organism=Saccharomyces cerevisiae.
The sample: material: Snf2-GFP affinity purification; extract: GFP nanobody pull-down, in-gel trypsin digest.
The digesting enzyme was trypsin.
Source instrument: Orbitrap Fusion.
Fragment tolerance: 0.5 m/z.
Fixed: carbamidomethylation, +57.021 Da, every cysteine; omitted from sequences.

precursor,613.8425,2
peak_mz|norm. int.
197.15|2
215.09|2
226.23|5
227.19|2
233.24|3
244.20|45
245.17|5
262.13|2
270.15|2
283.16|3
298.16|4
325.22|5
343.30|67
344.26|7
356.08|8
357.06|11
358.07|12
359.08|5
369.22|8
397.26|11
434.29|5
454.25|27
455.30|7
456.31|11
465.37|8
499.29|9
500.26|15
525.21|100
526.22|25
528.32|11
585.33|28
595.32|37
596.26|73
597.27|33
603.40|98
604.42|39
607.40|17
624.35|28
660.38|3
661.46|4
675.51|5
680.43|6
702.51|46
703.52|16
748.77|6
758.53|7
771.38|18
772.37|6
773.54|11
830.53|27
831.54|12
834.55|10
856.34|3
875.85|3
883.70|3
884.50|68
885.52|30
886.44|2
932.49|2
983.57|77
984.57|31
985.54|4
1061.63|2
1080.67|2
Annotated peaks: 244.20 y2, 343.30 y3, 456.31 y4, 603.40 y5, 702.51 y6, 773.54 y7, 830.53 y8, 465.37 y9 2+, 298.16 b3, 397.26 b4, 454.25 b5, 525.21 b6, 624.35 b7, 771.38 b8, 884.50 b9, 983.57 b10, 1080.67 b11, 226.23 y2-H2O, 325.22 y3-H2O, 585.33 y5-H2O, 607.40 b7-NH3, 270.15 a3, 369.22 a4, 455.30 b5 iso1, 526.22 b6 iso1, 604.42 y5 iso1, 703.52 y6 iso1, 772.37 b8 iso1, 831.54 y8 iso1, 885.52 b9 iso1, 984.57 b10 iso1
Match: (pyro)-QGEVGAVFIVPK
Posterior probability: 0.99
Molecular formula: C58H91N13O16
Precursor error: -0.2 ppm
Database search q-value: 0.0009
Protein match: SWI/SNF global transcription activator complex subunit SWP82 (SWP82, P43554)
Location: 21-32
Organism: Saccharomyces cerevisiae
Measured neutral mass: 1225.670 Da
Residues the ladder does not order: Q1-E3